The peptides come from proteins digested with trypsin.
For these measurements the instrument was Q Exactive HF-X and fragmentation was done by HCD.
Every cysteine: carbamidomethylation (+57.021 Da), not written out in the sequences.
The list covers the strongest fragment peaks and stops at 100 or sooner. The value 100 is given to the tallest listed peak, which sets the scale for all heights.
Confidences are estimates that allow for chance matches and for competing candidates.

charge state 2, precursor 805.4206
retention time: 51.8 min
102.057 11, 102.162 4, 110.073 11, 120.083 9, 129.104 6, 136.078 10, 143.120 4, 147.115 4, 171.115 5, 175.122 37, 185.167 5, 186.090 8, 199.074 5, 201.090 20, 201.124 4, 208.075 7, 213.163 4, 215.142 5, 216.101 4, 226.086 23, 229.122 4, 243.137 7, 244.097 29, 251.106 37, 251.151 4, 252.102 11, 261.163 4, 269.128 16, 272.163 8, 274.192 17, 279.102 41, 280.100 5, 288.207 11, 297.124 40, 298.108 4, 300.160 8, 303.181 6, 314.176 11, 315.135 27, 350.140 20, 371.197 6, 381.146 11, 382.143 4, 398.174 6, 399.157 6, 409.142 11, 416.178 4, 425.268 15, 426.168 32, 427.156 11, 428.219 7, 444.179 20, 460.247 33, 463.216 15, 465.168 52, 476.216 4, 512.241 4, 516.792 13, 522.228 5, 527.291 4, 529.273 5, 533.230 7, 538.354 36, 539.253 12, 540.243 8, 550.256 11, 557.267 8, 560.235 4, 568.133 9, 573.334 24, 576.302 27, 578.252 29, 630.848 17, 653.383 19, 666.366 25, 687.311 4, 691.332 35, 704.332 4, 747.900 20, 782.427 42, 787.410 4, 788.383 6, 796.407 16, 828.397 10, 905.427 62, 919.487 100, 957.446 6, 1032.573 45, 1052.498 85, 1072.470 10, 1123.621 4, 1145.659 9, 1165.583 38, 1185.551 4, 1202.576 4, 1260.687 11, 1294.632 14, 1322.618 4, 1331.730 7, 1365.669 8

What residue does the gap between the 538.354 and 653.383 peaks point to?
A difference of 115.029 is observed; it matches aspartate (D), residue mass 115.027.

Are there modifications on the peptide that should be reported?
Modifications to report: none.

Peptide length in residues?
Peptide length = 13 residues.

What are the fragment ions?
E immonium 102.057
H immonium 110.073
Y immonium 136.078
y1 175.122
internal-DL 229.122
a2 251.106
b2 279.102
y2 288.207
internal-ADL 300.160
b3 350.140
internal-HED 382.143
y3 425.268
y7^2+ 460.247
b4 465.168
y8^2+ 516.792
y4 538.354
a5 550.256
y9^2+ 573.334
b5 578.252
y10^2+ 630.848
y5 653.383
y11^2+ 666.366
y12^2+ 747.900
y6 782.427
p-H2O^2+ 796.407
b7 828.397
y7 919.487
b8 957.446
y8 1032.573
b9 1072.470
y9 1145.659
b10 1185.551
y10 1260.687
b11 1322.618
y11 1331.730

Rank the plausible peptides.
DYADLLHEDLHIR
Posterior probability: 90%
Not ruled out: none
Probably mixed in: ENAELFVDDLCQR/2 at m/z 804.88, with b2 244.097, y2 303.181, b3 315.135, b4 444.179, y3 463.216, b5 557.267, y4 576.302, y5 691.332, b6 704.332, y7 905.427, y8 1052.498, y9 1165.583, y10 1294.632, y11 1365.669